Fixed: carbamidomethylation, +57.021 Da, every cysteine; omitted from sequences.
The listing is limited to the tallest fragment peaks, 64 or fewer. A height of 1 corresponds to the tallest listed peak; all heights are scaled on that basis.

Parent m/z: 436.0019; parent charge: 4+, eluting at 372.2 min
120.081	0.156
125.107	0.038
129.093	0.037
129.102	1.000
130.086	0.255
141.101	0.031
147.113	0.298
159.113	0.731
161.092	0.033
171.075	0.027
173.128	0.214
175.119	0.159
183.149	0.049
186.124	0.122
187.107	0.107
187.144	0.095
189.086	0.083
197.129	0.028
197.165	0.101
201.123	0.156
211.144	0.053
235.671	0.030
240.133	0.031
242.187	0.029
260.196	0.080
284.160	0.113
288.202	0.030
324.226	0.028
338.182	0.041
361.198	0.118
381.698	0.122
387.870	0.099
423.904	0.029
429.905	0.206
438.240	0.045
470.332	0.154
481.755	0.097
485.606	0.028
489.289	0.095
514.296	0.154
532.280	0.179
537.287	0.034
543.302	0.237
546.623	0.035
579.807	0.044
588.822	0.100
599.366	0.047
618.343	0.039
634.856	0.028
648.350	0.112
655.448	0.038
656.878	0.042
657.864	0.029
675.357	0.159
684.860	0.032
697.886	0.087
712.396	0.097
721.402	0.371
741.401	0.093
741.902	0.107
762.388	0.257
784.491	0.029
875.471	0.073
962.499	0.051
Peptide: LSVEDREKEGKPLLK (0.99)
Chemical formula: C76H133N21O25
Calculated monoisotopic mass: 1739.9781 Da
Matched intensity: 47%
Residues the ladder does not order: R6-K8, G10-K11
Peak identities:
120.081	0.156 "unassigned"
125.107	0.038 "unassigned"
129.093	0.037 "unassigned"
129.102	1.000 "y(1)-H2O"
130.086	0.255 "y(1)-NH3"
141.101	0.031 "unassigned"
147.113	0.298 "y(1)"
159.113	0.731 "unassigned"
161.092	0.033 "unassigned"
171.075	0.027 "unassigned"
173.128	0.214 "a(2)"
175.119	0.159 "unassigned"
183.149	0.049 "unassigned"
186.124	0.122 "unassigned"
187.107	0.107 "unassigned"
187.144	0.095 "y(3) 2+"
189.086	0.083 "unassigned"
197.129	0.028 "unassigned"
197.165	0.101 "unassigned"
201.123	0.156 "b(2)"
211.144	0.053 "unassigned"
235.671	0.030 "y(4) 2+"
240.133	0.031 "unassigned"
242.187	0.029 "y(2)-H2O"
260.196	0.080 "y(2)"
284.160	0.113 "unassigned"
288.202	0.030 "unassigned"
324.226	0.028 "int(PLL)"
338.182	0.041 "unassigned"
361.198	0.118 "unassigned"
381.698	0.122 "unassigned"
387.870	0.099 "unassigned"
423.904	0.029 "unassigned"
429.905	0.206 "unassigned"
438.240	0.045 "unassigned"
470.332	0.154 "y(4)"
481.755	0.097 "unassigned"
485.606	0.028 "unassigned"
489.289	0.095 "unassigned"
514.296	0.154 "y(13) 3+"
532.280	0.179 "unassigned"
537.287	0.034 "unassigned"
543.302	0.237 "y(14) 3+"
546.623	0.035 "unassigned"
579.807	0.044 "unassigned"
588.822	0.100 "unassigned"
599.366	0.047 "y(10) 2+"
618.343	0.039 "unassigned"
634.856	0.028 "unassigned"
648.350	0.112 "unassigned"
655.448	0.038 "y(6)"
656.878	0.042 "y(11) 2+"
657.864	0.029 "unassigned"
675.357	0.159 "unassigned"
684.860	0.032 "b(12) 2+"
697.886	0.087 "unassigned"
712.396	0.097 "y(12)-H2O 2+"
721.402	0.371 "y(12) 2+"
741.401	0.093 "b(13) 2+"
741.902	0.107 "b(13) 2+ isotope"
762.388	0.257 "unassigned"
784.491	0.029 "y(7)"
875.471	0.073 "unassigned"
962.499	0.051 "unassigned"

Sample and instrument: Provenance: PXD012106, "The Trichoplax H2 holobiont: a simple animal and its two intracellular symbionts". Sample species: Trichoplax sp. H2. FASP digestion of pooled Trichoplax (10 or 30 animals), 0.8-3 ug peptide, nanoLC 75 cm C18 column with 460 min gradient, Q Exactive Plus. Digestion protease: trypsin. Fragmentation used: HCD.